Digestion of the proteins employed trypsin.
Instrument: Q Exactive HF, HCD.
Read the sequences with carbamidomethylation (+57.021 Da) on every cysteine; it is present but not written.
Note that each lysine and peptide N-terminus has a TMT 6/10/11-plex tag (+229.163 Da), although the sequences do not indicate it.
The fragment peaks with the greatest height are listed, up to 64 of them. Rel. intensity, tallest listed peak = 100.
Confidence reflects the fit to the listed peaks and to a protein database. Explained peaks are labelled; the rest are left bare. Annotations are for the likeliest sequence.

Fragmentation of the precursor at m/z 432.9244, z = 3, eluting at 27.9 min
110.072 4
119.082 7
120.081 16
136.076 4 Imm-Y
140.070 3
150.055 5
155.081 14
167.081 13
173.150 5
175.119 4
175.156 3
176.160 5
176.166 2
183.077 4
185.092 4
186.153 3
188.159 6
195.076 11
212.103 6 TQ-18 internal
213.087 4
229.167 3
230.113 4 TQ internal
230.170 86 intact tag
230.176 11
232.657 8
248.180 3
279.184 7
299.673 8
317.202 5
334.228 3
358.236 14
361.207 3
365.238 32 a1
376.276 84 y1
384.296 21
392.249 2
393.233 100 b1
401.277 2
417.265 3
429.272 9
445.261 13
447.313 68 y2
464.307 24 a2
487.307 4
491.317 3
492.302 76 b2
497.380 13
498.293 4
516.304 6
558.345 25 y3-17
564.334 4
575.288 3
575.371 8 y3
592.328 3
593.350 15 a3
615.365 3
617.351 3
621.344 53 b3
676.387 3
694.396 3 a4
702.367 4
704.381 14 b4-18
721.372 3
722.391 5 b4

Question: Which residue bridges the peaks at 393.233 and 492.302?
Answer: The spacing comes out at 99.069. That corresponds to valine (V), residue mass 99.068.

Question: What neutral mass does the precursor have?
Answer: It comes to 1295.751 Da, via (m/z − 1.00728) × 3.

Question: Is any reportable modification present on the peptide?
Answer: No, nothing to report.

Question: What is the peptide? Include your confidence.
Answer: YVETQAK, probability 99%

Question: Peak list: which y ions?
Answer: y1, y2 and y3.

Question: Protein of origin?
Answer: Eukaryotic translation initiation factor 3 subunit K (EIF3K, Q9UBQ5), residues 32 to 38.

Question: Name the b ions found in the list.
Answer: b1, b2, b3 and b4.

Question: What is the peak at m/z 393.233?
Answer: m/z 393.233 is b1: the first residue (Y), charge 1+.